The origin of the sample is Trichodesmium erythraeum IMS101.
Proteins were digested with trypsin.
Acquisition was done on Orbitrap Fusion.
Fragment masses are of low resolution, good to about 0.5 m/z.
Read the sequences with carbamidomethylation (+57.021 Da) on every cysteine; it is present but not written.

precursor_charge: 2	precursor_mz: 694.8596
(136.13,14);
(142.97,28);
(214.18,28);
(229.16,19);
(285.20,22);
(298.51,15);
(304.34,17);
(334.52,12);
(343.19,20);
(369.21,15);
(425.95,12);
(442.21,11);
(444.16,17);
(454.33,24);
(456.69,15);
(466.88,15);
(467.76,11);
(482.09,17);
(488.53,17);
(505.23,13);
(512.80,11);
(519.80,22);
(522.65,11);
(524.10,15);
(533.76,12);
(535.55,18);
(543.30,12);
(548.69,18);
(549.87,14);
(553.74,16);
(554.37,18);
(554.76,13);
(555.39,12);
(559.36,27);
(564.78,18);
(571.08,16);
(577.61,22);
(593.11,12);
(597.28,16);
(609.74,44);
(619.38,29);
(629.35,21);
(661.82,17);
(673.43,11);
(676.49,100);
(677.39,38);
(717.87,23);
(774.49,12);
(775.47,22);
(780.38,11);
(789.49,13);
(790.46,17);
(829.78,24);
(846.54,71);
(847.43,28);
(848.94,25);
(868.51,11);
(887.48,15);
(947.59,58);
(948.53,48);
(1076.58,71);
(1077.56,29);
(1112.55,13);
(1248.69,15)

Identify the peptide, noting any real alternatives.
- AAAVETGIGGTAGSAR [very high]

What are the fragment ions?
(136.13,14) n/a;
(142.97,28) n/a;
(214.18,28) b3;
(229.16,19) y2-NH3;
(285.20,22) a4;
(298.51,15) n/a;
(304.34,17) n/a;
(334.52,12) n/a;
(343.19,20) n/a;
(369.21,15) n/a;
(425.95,12) n/a;
(442.21,11) b5;
(444.16,17) n/a;
(454.33,24) n/a;
(456.69,15) n/a;
(466.88,15) n/a;
(467.76,11) n/a;
(482.09,17) n/a;
(488.53,17) n/a;
(505.23,13) n/a;
(512.80,11) n/a;
(519.80,22) n/a;
(522.65,11) n/a;
(524.10,15) n/a;
(533.76,12) n/a;
(535.55,18) n/a;
(543.30,12) b6;
(548.69,18) n/a;
(549.87,14) n/a;
(553.74,16) n/a;
(554.37,18) n/a;
(554.76,13) n/a;
(555.39,12) n/a;
(559.36,27) n/a;
(564.78,18) n/a;
(571.08,16) n/a;
(577.61,22) n/a;
(593.11,12) n/a;
(597.28,16) n/a;
(609.74,44) n/a;
(619.38,29) y7;
(629.35,21) n/a;
(661.82,17) n/a;
(673.43,11) n/a;
(676.49,100) y8;
(677.39,38) y8 M+1;
(717.87,23) n/a;
(774.49,12) n/a;
(775.47,22) n/a;
(780.38,11) n/a;
(789.49,13) y9;
(790.46,17) n/a;
(829.78,24) n/a;
(846.54,71) y10;
(847.43,28) y10 M+1;
(848.94,25) n/a;
(868.51,11) n/a;
(887.48,15) n/a;
(947.59,58) y11;
(948.53,48) n/a;
(1076.58,71) y12;
(1077.56,29) y12 M+1;
(1112.55,13) n/a;
(1248.69,15) n/a

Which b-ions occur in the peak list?
b3, b5 and b6.